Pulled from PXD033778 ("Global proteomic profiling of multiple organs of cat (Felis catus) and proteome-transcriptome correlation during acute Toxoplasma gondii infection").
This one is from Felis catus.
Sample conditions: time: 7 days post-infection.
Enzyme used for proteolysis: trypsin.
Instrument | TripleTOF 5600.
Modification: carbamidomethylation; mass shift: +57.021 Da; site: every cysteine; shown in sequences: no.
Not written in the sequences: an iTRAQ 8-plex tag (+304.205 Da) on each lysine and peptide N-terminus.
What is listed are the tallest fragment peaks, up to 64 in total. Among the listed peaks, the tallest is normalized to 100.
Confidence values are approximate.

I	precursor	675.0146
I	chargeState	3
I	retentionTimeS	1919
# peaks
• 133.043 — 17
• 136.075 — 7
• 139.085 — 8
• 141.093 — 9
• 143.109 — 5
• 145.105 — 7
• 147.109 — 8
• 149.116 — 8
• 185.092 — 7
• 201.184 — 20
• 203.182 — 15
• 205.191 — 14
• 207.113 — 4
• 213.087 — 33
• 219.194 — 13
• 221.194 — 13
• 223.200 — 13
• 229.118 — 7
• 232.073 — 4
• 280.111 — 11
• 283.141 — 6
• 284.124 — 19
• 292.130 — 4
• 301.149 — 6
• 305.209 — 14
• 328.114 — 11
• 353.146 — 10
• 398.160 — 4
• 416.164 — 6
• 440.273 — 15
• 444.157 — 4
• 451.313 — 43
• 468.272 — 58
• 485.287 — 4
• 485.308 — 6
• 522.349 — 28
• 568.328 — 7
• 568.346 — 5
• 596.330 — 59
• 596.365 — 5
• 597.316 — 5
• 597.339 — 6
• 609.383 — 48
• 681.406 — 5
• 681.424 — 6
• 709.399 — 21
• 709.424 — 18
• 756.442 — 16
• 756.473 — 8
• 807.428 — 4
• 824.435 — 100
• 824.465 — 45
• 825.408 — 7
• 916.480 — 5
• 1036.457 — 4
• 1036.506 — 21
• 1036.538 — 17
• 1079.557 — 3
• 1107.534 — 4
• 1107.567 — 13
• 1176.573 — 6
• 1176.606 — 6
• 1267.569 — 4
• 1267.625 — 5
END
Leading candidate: YQIDPDACFSAK [high, 99%]
Calculated mass: 2022.0342 Da
Precursor error: -6.0 ppm
Bond coverage: 10 of 11
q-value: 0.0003
Protein: Non-selective voltage-gated ion channel VDAC1 (VDAC2, A0ABI8A0Q6)
Species: Felis catus
Order not shown by the fragments: P5-D6
Annotated peaks: 451.313 (y(1)), 522.349 (y(2)), 609.383 (y(3)), 756.442 (y(4)), 916.480 (y(5)), 468.272 (b(1)), 596.330 (b(2)), 709.424 (b(3)), 824.435 (b(4)), 1036.538 (b(6)), 1107.567 (b(7)), 1267.569 (b(8)), 807.428 (b(4)-NH3), 440.273 (a(1)), 568.346 (a(2)), 681.424 (a(3)), 1079.557 (a(7)), 185.092 (DP-CO internal), 213.087 (DP internal), 229.118 (ID internal), 232.073 (AC internal), 284.124 (PDA internal), 328.114 (DPD internal), 133.043 (imm C(cam)), 136.075 (imm Y), 305.209 (intact tag), 597.339 (b(2) iso1)